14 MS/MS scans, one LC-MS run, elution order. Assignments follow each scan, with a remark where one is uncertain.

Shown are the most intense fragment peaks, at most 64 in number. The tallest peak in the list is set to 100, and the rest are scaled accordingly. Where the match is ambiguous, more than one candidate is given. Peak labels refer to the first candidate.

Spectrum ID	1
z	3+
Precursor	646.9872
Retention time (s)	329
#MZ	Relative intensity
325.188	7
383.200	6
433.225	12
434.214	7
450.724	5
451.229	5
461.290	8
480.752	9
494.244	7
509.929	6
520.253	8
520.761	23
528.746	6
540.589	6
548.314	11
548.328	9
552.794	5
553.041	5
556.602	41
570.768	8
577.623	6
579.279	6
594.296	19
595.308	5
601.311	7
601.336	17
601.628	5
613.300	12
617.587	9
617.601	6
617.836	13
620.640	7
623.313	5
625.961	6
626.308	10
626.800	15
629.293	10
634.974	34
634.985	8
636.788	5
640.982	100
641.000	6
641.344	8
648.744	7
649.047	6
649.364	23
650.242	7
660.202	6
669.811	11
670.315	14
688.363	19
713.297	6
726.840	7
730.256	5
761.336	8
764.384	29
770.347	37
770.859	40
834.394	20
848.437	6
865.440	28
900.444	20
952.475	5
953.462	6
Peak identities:
| m/z | ion |
|---|---|
| 461.290 | y_4 |
| 548.314 | y_5 |
| 649.364 | y_6 |
| 325.188 | y_6^2 |
| 764.384 | y_7 |
| 865.440 | y_8 |
| 433.225 | y_8^2 |
| 952.475 | y_9 |
| 520.253 | y_10^2 |
| 669.811 | y_13^2 |
| 726.840 | y_14^2 |
| 770.347 | y_15^2 |
| 834.394 | y_16^2 |
| 556.602 | y_16^3 |
| 594.296 | y_17^3 |
| 601.336 | b_6 |
| 688.363 | b_7 |
| 900.444 | b_9 |
| 450.724 | b_9^2 |
| 494.244 | b_10^2 |
| 761.336 | y_15-H2O^2 |
| 528.746 | b_11-H2O^2 |
| 579.279 | b_12-H2O^2 |
| 636.788 | b_13-H2O^2 |
| 640.982 | precursor-H2O^3 |
| 451.229 | b_9^2 isotope |
| 670.315 | y_13^2 isotope |
Suggested sequence: ASIKSNSPDSSTDTSGKRT
Probability correct: 99%
Molecular formula: C76H131N25O34

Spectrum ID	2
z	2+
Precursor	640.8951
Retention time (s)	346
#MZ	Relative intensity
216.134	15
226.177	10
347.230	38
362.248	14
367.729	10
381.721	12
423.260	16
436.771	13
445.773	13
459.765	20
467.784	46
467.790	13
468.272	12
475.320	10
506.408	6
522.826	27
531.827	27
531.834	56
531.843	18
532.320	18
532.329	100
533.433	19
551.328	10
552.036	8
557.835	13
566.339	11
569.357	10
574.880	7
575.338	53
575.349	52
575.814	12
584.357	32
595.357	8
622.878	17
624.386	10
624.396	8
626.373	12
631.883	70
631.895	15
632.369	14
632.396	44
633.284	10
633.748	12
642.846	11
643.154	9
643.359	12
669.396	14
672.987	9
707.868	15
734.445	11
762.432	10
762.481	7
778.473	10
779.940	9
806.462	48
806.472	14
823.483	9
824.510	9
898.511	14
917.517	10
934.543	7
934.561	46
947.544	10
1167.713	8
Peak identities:
| m/z | ion |
|---|---|
| 347.230 | y_3 |
| 475.320 | y_4 |
| 898.511 | y_8 |
| 669.396 | b_6 |
| 806.462 | b_7 |
| 934.561 | b_8 |
| 467.784 | b_8^2 |
| 531.827 | b_9^2 |
| 575.349 | b_10^2 |
| 595.357 | y_5-NH3 |
| 823.483 | y_7-H2O |
| 551.328 | b_5-NH3 |
| 917.517 | b_8-NH3 |
| 522.826 | b_9-H2O^2 |
| 566.339 | b_10-H2O^2 |
| 778.473 | a_7 |
| 631.883 | precursor-H2O^2 |
| 632.369 | precursor-NH3^2 |
Suggested sequence: RILGQTHKKSL
Probability correct: 99%
Molecular formula: C56H101N19O15

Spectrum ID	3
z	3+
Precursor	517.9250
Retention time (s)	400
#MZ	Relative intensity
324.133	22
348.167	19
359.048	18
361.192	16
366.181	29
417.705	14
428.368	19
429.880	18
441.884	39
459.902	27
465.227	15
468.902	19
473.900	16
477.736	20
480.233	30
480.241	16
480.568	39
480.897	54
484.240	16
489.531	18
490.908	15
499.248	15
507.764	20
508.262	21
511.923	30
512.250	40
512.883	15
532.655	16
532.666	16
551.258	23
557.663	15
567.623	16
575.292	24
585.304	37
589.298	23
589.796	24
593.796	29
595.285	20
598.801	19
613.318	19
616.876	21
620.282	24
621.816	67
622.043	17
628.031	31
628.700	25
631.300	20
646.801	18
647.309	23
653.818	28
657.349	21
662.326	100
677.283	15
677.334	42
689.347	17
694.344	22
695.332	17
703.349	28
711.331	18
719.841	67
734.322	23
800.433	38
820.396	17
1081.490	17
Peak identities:
| m/z | ion |
|---|---|
| 585.304 | y_4 |
| 800.433 | y_6 |
| 593.796 | y_10^2 |
| 662.326 | y_11^2 |
| 441.884 | y_11^3 |
| 719.841 | y_12^2 |
| 480.233 | y_12^3 |
| 366.181 | b_3 |
| 551.258 | b_5 |
| 621.816 | b_11^2 |
| 703.349 | b_12^2 |
| 653.818 | y_11-NH3^2 |
| 711.331 | y_12-NH3^2 |
| 348.167 | b_3-H2O |
| 734.322 | b_7-H2O |
| 694.344 | b_12-H2O^2 |
| 511.923 | precursor-H2O^3 |
| 512.250 | precursor-NH3^3 |
| 324.133 | internal DHA |
| 480.568 | y_12^3 isotope |
Suggested sequence: LDHANNSSKKFYQ
Probability correct: 99%
Molecular formula: C68H102N20O22

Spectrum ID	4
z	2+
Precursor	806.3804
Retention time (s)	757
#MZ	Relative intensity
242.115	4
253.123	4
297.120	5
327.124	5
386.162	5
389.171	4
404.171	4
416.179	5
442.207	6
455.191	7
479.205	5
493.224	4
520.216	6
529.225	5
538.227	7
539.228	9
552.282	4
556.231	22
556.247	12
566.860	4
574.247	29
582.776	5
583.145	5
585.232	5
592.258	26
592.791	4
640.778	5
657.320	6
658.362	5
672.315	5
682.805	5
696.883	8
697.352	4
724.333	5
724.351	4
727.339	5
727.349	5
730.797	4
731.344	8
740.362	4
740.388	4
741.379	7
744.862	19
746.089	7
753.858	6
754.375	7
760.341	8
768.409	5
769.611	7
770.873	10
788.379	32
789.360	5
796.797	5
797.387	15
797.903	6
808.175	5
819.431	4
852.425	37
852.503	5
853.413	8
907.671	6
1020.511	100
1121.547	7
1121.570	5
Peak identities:
| m/z | ion |
|---|---|
| 253.123 | y_2 |
| 852.425 | y_8 |
| 1020.511 | y_10 |
| 1121.547 | y_11 |
| 727.349 | y_15^2 |
| 770.873 | y_16^2 |
| 404.171 | b_5 |
| 592.258 | b_7 |
| 760.341 | b_9 |
| 753.858 | b_16^2 |
| 552.282 | y_11-H2O^2 |
| 386.162 | b_5-H2O |
| 574.247 | b_7-H2O |
| 592.791 | b_13-NH3^2 |
| 744.862 | b_16-H2O^2 |
| 797.387 | precursor-H2O^2 |
Suggested sequence: ASGSTSTPAPSRTASFS
Probability correct: 90%
Molecular formula: C66H106N20O27

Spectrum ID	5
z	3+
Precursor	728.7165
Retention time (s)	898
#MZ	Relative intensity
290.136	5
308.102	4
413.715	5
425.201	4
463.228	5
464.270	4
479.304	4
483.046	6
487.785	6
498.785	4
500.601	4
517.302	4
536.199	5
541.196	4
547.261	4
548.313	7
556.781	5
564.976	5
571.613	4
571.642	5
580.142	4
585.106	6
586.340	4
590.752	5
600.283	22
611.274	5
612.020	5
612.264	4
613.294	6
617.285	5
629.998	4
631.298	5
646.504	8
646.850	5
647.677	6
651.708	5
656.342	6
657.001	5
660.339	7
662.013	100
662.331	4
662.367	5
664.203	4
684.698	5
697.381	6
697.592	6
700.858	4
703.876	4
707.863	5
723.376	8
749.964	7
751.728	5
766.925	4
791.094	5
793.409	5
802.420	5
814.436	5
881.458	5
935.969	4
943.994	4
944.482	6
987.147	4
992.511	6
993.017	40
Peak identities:
| m/z | ion |
|---|---|
| 943.994 | y_16^2 |
| 992.511 | y_17^2 |
| 662.013 | y_17^3 |
Suggested sequence: TVPQYKYAAGVRNPQQHLN
Probability correct: 60%
Competing matches: something else 40%

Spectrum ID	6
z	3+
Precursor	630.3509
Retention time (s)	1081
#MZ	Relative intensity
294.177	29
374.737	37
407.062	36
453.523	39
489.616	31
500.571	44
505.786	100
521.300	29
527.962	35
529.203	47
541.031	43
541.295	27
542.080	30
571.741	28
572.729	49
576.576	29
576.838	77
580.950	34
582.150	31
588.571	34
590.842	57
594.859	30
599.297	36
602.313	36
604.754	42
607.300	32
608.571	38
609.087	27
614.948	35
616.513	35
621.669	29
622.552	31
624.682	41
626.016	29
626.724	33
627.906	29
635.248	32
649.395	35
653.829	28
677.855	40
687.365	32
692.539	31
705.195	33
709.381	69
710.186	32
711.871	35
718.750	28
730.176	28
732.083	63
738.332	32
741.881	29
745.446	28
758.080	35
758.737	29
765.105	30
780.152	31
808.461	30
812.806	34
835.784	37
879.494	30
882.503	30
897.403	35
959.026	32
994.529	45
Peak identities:
| m/z | ion |
|---|---|
| 709.381 | y_6 |
| 808.461 | y_7 |
| 879.494 | y_8 |
| 994.529 | y_9 |
| 521.300 | b_4 |
| 374.737 | b_6^2 |
| 505.786 | b_8^2 |
| 541.295 | b_9^2 |
| 590.842 | b_10^2 |
| 624.682 | precursor-NH3^3 |
Suggested sequence: HRINVKFDAVVGYKDK
Probability correct: 90%
Molecular formula: C86H137N25O23

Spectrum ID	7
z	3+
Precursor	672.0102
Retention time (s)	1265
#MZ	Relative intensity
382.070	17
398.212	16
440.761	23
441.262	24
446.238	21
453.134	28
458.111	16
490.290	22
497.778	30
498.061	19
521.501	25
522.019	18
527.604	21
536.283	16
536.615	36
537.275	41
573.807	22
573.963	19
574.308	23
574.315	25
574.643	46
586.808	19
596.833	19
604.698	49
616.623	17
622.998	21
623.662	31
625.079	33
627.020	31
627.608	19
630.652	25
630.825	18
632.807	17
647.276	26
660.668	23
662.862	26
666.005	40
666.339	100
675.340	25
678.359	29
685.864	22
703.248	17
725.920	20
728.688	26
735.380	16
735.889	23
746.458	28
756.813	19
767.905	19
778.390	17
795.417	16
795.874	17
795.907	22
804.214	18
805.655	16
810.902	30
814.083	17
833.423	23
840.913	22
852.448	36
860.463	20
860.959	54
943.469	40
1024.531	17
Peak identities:
| m/z | ion |
|---|---|
| 943.469 | y_16^2 |
| 795.417 | b_7 |
| 398.212 | b_7^2 |
| 596.833 | b_11^2 |
| 678.359 | b_12^2 |
| 735.380 | b_13^2 |
| 860.463 | b_15^2 |
| 778.390 | b_7-NH3 |
| 446.238 | b_8-NH3^2 |
| 666.005 | precursor-H2O^3 |
| 666.339 | precursor-NH3^3 |
| 735.889 | b_13^2 isotope |
Suggested sequence: KTANKDHLVNAYNHLFE
Probability correct: 90%
Molecular formula: C90H136N26O27

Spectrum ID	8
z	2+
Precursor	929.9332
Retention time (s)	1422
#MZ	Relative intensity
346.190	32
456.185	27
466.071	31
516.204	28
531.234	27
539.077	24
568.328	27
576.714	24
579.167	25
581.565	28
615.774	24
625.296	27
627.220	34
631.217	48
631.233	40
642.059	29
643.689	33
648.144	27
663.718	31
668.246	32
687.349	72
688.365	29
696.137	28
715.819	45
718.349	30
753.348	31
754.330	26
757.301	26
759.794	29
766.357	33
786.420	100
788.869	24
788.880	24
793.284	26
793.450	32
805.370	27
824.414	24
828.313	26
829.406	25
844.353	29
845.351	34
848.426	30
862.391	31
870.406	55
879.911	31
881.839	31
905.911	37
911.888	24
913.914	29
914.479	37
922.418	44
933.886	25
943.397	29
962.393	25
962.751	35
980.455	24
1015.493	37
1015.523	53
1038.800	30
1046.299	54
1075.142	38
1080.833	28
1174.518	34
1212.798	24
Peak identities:
| m/z | ion |
|---|---|
| 687.349 | y_5 |
| 786.420 | y_6 |
| 914.479 | y_7 |
| 1015.523 | y_8 |
| 829.406 | y_14^2 |
| 516.204 | b_5 |
| 631.233 | b_6 |
| 844.353 | b_8 |
| 788.869 | b_14^2 |
| 870.406 | b_15^2 |
Suggested sequence: NSANEDNVTQVRTFYT
Probability correct: 99%
Molecular formula: C78H119N23O30

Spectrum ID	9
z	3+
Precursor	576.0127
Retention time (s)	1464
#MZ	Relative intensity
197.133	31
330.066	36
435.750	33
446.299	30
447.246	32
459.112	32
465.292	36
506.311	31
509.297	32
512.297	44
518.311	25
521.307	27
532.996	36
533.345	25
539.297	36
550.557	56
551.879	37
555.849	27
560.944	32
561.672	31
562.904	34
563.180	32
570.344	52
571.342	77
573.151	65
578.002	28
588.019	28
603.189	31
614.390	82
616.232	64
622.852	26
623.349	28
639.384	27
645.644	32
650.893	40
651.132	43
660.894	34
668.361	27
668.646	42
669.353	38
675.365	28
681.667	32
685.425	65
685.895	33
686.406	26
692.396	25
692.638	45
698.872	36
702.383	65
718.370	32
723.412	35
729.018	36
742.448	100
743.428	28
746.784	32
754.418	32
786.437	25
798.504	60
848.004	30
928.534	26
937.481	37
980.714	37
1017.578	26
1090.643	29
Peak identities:
| m/z | ion |
|---|---|
| 446.299 | y_4 |
| 614.390 | y_6 |
| 685.425 | y_7 |
| 798.504 | y_8 |
| 742.448 | y_14^2 |
| 532.996 | y_15^3 |
| 521.307 | b_9^2 |
| 512.297 | b_9-H2O^2 |
Suggested sequence: ELLKDNSKLAPALSVK
Probability correct: 90%
Molecular formula: C77H136N20O24

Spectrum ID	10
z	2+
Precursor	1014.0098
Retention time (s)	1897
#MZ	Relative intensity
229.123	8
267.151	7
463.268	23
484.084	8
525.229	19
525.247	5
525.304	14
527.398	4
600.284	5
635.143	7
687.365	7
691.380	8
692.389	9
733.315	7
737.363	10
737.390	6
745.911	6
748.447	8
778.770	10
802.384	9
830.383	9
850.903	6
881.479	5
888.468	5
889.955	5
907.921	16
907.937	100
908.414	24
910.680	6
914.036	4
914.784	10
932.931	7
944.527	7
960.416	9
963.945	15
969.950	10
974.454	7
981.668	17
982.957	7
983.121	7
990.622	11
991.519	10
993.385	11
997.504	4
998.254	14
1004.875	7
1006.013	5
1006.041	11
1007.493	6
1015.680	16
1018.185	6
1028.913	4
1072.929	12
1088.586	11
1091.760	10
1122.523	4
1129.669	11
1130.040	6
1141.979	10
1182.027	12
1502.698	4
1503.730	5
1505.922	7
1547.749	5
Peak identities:
| m/z | ion |
|---|---|
| 463.268 | y_4 |
| 691.380 | y_6 |
| 1502.698 | y_14 |
| 802.384 | y_15^2 |
| 907.937 | y_17^2 |
| 525.304 | b_5 |
| 737.390 | b_7 |
| 850.903 | y_16-NH3^2 |
| 1547.749 | b_15-NH3 |
| 525.229 | internal PNTPD |
Suggested sequence: VIPNTPDPASDTQDLPPLH
Probability correct: 90%
Molecular formula: C89H139N23O31

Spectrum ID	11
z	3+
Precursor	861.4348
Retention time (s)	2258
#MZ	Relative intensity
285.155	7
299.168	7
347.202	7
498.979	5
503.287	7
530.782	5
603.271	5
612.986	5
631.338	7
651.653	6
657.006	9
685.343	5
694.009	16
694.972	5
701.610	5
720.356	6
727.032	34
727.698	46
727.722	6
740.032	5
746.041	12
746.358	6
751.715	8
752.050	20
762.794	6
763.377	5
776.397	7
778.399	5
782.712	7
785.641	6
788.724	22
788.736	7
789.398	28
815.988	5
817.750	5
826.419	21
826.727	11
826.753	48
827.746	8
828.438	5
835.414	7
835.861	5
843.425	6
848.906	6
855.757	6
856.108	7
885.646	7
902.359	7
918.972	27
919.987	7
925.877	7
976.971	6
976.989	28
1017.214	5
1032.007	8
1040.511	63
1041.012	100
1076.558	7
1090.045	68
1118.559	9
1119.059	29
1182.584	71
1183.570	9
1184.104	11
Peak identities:
| m/z | ion |
|---|---|
| 503.287 | y_5 |
| 631.338 | y_6 |
| 746.358 | y_7 |
| 776.397 | b_14^2 |
| 918.972 | b_17^2 |
| 1040.511 | b_19^2 |
| 1090.045 | b_20^2 |
| 1118.559 | b_21^2 |
| 1182.584 | b_22^2 |
| 1032.007 | b_19-NH3^2 |
| 855.757 | precursor-NH3^3 |
| 285.155 | internal QVG |
| 1041.012 | b_19^2 isotope |
Suggested sequence: GVYRGLSPLDNHELDGLDQVGQIS
Probability correct: 90%
Molecular formula: C111H176N32O39

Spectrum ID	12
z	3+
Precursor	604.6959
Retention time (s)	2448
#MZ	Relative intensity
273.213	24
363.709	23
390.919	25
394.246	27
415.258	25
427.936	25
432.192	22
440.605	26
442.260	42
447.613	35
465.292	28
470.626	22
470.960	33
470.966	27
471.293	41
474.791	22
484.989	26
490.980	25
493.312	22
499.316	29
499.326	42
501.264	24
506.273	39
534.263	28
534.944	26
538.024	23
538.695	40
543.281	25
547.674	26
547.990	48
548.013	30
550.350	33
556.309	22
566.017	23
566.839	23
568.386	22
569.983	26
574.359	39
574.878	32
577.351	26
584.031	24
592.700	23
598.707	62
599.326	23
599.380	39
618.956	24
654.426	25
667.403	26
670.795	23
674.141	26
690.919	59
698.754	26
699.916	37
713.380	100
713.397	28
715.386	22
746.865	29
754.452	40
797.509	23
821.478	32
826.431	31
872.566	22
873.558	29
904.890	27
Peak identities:
| m/z | ion |
|---|---|
| 574.359 | y_6 |
| 872.566 | y_9 |
| 550.350 | y_11^2 |
| 699.916 | y_14^2 |
| 821.478 | y_16^2 |
| 547.990 | y_16^3 |
| 713.380 | b_7 |
| 506.273 | b_10^2 |
| 754.452 | b_15^2 |
| 499.326 | y_5-H2O |
| 690.919 | y_14-H2O^2 |
Suggested sequence: GIDKDAIVQAVKGLVTKG
Probability correct: 90%
Molecular formula: C80H142N22O25

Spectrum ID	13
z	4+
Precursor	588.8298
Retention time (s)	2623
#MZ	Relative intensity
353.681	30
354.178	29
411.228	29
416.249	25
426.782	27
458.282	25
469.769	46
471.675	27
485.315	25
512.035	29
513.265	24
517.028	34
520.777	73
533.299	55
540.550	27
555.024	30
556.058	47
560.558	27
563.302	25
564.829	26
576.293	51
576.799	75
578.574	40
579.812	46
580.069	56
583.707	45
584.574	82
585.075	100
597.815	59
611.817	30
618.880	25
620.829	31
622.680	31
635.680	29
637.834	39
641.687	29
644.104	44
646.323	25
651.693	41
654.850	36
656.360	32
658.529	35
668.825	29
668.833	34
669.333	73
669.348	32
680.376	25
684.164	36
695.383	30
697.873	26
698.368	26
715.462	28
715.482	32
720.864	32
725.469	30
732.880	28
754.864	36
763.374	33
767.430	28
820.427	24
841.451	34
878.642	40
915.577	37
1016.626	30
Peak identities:
| m/z | ion |
|---|---|
| 715.462 | y_5 |
| 915.577 | y_7 |
| 1016.626 | y_8 |
| 767.430 | y_13^2 |
| 576.293 | b_9^2 |
| 611.817 | b_10^2 |
| 668.833 | b_11^2 |
Suggested sequence: RMFDRIFGQANTSLKRWLL
Probability correct: 90%
Molecular formula: C107H170N32O26S

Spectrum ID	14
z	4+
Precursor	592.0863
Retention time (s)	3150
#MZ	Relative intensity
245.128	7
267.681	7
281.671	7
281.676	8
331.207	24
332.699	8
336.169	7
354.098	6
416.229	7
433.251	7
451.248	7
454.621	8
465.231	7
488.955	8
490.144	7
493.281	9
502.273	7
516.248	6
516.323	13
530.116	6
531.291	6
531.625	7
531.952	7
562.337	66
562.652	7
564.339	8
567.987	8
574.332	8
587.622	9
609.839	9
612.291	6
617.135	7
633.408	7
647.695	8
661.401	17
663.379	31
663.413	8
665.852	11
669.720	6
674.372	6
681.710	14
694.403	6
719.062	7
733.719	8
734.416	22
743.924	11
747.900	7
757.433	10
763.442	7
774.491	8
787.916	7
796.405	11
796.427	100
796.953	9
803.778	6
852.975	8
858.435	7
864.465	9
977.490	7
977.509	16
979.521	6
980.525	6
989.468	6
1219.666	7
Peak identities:
| m/z | ion |
|---|---|
| 516.323 | y_4 |
| 663.379 | y_5 |
| 734.416 | y_6 |
| 977.509 | y_8 |
| 609.839 | y_10^2 |
| 674.372 | y_11^2 |
| 747.900 | y_12^2 |
| 796.427 | y_13^2 |
| 531.291 | y_13^3 |
| 852.975 | y_14^2 |
| 647.695 | y_16^3 |
| 719.062 | y_18^3 |
| 562.337 | b_5 |
| 281.671 | b_5^2 |
| 661.401 | b_6 |
| 331.207 | b_6^2 |
| 774.491 | b_7 |
| 574.332 | b_10^2 |
| 665.852 | y_11-NH3^2 |
| 787.916 | y_13-NH3^2 |
| 633.408 | a_6 |
| 245.128 | internal PF |
| 531.625 | y_13^3 isotope |
Suggested sequence: PLITHVLPFEKINEAFDLLR
Probability correct: 99%
Molecular formula: C112H177N27O29

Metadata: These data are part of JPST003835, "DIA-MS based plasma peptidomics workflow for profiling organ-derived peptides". The sample is from Mus musculus. Note that the peptides were measured with no protease digestion. Spectrometer: timsTOF HT.